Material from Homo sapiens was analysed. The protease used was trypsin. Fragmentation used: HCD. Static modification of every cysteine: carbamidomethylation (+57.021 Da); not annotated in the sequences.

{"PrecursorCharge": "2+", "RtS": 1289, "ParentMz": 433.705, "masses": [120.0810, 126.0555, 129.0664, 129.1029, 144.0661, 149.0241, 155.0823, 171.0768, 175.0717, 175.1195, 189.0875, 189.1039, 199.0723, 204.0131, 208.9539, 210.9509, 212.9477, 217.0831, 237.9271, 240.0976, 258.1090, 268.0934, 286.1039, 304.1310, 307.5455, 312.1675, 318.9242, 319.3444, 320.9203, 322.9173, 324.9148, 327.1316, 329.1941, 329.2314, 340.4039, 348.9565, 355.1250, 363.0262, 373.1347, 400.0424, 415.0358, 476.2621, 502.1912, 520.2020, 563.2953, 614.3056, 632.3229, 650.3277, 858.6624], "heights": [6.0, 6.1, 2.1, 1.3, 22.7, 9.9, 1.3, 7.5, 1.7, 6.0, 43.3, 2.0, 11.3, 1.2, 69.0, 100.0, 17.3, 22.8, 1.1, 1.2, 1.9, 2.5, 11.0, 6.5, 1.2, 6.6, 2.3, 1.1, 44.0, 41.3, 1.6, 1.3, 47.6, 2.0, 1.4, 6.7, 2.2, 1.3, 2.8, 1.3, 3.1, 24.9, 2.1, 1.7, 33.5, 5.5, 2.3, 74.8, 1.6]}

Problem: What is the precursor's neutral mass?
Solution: Multiplying (m/z − 1.00728) by 2 gives a neutral mass of 865.395 Da.

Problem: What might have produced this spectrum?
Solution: DTSSFPGR (high, 99%)

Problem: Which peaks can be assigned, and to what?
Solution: 175.1195 y1, 329.1941 y3, 476.2621 y4, 563.2953 y5, 650.3277 y6, 217.0831 b2, 312.1675 y3-NH3, 632.3229 y6-H2O, 199.0723 b2-H2O, 286.1039 b3-H2O, 373.1347 b4-H2O, 520.2020 b5-H2O, 189.0875 a2, 155.0823 internal PG, 175.0717 internal SS, 120.0810 F immonium

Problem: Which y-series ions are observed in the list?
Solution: y1, y3, y4, y5 and y6.